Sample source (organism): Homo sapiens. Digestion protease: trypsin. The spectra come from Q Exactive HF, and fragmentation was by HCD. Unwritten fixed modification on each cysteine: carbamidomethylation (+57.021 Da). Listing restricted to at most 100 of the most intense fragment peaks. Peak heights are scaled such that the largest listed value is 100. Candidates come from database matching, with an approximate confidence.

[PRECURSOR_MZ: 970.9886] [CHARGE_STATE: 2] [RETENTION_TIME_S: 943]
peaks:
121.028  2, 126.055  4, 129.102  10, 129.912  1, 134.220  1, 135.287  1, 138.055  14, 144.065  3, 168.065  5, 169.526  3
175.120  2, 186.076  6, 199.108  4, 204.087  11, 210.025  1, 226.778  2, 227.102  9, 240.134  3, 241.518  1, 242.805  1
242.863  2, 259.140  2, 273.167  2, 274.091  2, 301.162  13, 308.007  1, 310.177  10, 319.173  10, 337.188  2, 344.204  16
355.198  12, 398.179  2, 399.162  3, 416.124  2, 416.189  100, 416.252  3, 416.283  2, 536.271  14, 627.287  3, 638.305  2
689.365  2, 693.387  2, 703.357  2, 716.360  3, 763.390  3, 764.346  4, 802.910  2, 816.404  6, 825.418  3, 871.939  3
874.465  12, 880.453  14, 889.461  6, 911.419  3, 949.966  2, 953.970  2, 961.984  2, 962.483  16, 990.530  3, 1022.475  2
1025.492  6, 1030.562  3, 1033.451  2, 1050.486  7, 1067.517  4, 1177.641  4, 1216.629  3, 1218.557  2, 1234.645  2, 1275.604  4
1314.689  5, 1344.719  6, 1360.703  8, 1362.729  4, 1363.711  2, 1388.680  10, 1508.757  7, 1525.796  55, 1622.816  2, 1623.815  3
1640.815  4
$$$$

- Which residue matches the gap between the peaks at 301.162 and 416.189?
  It works out to 115.027, which fits aspartate (D) (residue mass 115.027).

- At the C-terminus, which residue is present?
  Tyrosine, written Y.

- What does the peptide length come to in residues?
  A total of 17 residues.

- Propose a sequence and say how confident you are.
    SGRDPNHFRPAGLPEKY: 0.99

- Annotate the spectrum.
  416.189 = b4; 1525.796 = y13; 962.483 = precursor-NH3++; 536.271 = y4; 880.453 = b16++; 301.162 = b3; 874.465 = y8; 355.198 = int. PEK; 1388.680 = b13-NH3; 310.177 = y2; 227.102 = int. PE; 1508.757 = y13-NH3; 1050.486 = b9-NH3; 816.404 = b15++; 1314.689 = y11; 1177.641 = y10; 1067.517 = b9; 199.108 = int. PE-CO; 1640.815 = y14; 764.346 = b7; 1275.604 = b12-NH3; 1623.815 = y14-NH3; 627.287 = b6; 911.419 = b8; 1030.562 = y9; 399.162 = b4-NH3; 871.939 = b16-NH3++; 763.390 = y13++; 337.188 = int. PEK-H2O; 273.167 = a3; 961.984 = precursor-H2O++; 1218.557 = b11-NH3; 703.357 = b13++; 1622.816 = y14-H2O; 398.179 = b4-H2O; 638.305 = b12-NH3++

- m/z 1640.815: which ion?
  m/z 1640.815: y14, the last 14 residues (DPNHFRPAGLPEKY), charge 1+.

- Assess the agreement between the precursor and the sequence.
  The calculated m/z is 970.9899, so the error is -1.4 ppm.

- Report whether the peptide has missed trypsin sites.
  Cleavage was missed after R3 and K16, for a total of 2.